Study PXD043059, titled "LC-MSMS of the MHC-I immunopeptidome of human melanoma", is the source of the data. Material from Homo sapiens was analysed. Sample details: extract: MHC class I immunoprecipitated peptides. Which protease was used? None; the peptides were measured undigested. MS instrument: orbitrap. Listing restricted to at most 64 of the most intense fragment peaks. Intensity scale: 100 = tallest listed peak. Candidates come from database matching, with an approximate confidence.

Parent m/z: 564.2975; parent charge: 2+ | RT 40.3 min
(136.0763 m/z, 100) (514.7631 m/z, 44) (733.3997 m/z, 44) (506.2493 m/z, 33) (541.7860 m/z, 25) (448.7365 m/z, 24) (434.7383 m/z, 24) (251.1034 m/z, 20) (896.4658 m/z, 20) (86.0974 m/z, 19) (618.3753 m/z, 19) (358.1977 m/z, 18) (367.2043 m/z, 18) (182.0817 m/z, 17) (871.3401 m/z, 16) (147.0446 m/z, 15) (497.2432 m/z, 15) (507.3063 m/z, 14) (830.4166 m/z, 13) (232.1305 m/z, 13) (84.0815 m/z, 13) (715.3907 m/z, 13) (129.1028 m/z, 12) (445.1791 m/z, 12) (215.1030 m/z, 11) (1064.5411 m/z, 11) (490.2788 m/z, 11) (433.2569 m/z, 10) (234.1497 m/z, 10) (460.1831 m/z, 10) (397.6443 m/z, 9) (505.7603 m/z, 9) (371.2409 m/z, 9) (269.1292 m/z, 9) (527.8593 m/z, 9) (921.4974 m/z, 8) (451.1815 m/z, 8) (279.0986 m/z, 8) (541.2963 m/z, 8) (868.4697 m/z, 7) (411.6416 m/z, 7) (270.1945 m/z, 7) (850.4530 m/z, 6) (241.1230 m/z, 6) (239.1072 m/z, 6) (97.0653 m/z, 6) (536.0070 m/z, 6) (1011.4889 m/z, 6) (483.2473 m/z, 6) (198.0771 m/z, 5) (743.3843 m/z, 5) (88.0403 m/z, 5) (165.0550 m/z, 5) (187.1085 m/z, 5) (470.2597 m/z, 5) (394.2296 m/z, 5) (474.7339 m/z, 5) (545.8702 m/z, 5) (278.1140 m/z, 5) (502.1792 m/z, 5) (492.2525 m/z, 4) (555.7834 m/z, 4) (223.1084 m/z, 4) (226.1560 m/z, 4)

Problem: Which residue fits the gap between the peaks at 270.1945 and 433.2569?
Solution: The step is 163.0624; tyrosine (Y) has residue mass 163.0633 and matches it.

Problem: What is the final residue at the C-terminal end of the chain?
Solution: Residue: valine (V).

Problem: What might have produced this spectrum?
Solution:
1. RLYGKDYNV - 99%

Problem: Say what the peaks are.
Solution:
232.1305	y2
270.1945	b2
433.2569	b3
490.2788	b4
618.3753	b5
733.3997	b6
367.2043	b6²⁺
896.4658	b7
448.7365	b7²⁺
505.7603	b8²⁺
215.1030	y2-NH3
715.3907	b6-H2O
358.1977	b6-H2O²⁺
497.2432	b8-NH3²⁺
868.4697	a7
555.7834	prec-NH3²⁺
251.1034	int DY-CO
278.1140	int YN
279.0986	int DY
84.0815	immonium K-NH3
86.0974	immonium L/I
88.0403	immonium D
136.0763	immonium Y

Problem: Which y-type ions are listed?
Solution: y2.

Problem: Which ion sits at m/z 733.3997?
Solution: Ion: b6. m/z: 733.3997. Corresponds to the first 6 residues (RLYGKD), charge 1+.

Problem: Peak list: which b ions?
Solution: b2, b3, b4, b5, b6, b7 and b8.